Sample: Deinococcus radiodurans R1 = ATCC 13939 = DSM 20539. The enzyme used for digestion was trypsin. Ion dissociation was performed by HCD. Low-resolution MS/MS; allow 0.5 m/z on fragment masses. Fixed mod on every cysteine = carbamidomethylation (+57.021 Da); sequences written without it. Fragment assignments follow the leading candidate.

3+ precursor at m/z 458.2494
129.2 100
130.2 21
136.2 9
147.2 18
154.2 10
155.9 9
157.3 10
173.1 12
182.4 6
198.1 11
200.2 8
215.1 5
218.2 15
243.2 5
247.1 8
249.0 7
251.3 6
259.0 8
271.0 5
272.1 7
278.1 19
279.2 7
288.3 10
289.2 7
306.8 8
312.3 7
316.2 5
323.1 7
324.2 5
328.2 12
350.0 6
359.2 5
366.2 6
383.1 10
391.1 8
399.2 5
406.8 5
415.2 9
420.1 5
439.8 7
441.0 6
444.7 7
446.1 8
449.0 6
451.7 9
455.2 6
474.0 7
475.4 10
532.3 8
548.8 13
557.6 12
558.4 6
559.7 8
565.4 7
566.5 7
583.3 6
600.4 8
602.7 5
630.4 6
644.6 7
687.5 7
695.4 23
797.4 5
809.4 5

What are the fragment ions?
147.2: y1; 218.2: y2; 532.3: y5; 695.4: y6; 809.4: y7; 474.0: y8²⁺; 566.5: y10²⁺; 630.4: y11²⁺; 157.3: b3²⁺; 129.2: y1-H2O; 200.2: y2-H2O; 328.2: y3-H2O; 136.2: Imm-Y

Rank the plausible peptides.
LKANHNYSVQAK
Estimated probability: 0.99

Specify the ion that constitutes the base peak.
m/z: 129.2 | Ion: y1-H2O | Description: the last residue (K), charge 1+ after loss of water